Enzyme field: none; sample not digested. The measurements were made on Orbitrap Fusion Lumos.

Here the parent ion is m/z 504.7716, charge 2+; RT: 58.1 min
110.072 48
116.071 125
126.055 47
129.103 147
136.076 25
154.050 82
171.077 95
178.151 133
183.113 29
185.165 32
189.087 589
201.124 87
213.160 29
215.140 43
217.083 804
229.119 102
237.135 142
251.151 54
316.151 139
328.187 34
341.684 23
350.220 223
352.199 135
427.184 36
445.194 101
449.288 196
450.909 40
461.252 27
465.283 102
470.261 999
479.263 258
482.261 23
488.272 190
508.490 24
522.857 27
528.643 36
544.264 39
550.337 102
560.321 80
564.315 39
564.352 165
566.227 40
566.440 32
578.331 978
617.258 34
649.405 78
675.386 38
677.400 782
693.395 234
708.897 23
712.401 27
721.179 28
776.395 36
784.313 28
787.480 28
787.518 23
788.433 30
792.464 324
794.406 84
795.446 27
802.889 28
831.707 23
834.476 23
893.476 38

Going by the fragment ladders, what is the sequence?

The precursor appears at m/z 504.7716 with charge 2+; its neutral mass is 1007.529 Da.

y series read C-terminus first; origin at water plus a proton (19.018):
y1 116.071: +97.053 = P
y2 215.140: +99.069 = V
y3 352.199: +137.059 = H
y4 465.283: +113.084 = L/I
y5 564.352: +99.069 = V
y6 693.395: +129.043 = E
y7 792.464: +99.069 = V
Intact peptide (MH+) less the final y ion: 216.07 = possibly D + T, or E + S

For the b series, read from the N-terminus and start from a proton (1.007):
b2 217.083: +216.076 = possibly C + L/I, or D + T, or E + S
b3 316.151: +99.068 = V
b4 445.194: +129.043 = E
b5 544.264: +99.070 = V
b7 794.406: +250.142 = possibly H + L/I
b8 893.476: +99.070 = V
MH+ minus water minus the last b ion: 97.05 = P

Sequence with mass gaps: [gap 216.076]VEVLHVP. Each L may be isoleucine.

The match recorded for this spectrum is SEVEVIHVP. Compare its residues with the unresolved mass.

- SE: calculated 216.075, observed 216.076
The peptide's calculated mass is 1007.529 Da.

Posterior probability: 0.99
Interpreted peaks: y1 116.07; y2 215.14; y3 352.20; y4 465.28; y5 564.35; y6 693.40; y7 792.46; y8(2+) 461.25; b2 217.08; b3 316.15; b4 445.19; b5 544.26; b7 794.41; b8 893.48; y6-H2O 675.39; b4-H2O 427.18; b7-H2O 776.40; a2 189.09; VEV internal 328.19; VIH internal 350.22; VIHV internal 449.29; EVIH internal 479.26; imm. H 110.07